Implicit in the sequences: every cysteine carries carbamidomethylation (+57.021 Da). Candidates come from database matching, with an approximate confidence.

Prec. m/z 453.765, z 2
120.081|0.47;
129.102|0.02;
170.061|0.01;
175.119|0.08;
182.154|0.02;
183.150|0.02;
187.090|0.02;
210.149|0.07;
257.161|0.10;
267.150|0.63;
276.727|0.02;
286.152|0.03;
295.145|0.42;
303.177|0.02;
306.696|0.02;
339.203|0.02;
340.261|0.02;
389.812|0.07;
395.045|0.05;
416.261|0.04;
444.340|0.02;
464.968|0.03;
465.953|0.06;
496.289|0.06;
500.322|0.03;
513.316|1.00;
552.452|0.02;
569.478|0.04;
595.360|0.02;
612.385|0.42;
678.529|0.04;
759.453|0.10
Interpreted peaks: 120.081 -> immonium F, 175.119 -> y1, 257.161 -> y4 2+, 267.150 -> a2, 286.152 -> y2-NH3, 295.145 -> b2, 303.177 -> y2, 306.696 -> y5 2+, 339.203 -> internal-PLQ, 416.261 -> y3, 496.289 -> y4-NH3, 513.316 -> y4, 595.360 -> y5-NH3, 612.385 -> y5, 759.453 -> y6
Plausible peptides:
  FFVPLQR	0.99
Elemental formula: C45H67N11O9; Calculated monoisotopic mass: 905.5123 Da; Cleavages seen: 6 of 6; Source protein: Small RNA 2'-O-methyltransferase (HENMT1, Q5T8I9); Organism: Homo sapiens; Precursor neutral mass: 905.515 Da; Stretches of unproven order: none

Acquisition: Taxonomy: Homo sapiens. The sample was digested using trypsin. Ion dissociation was performed by HCD.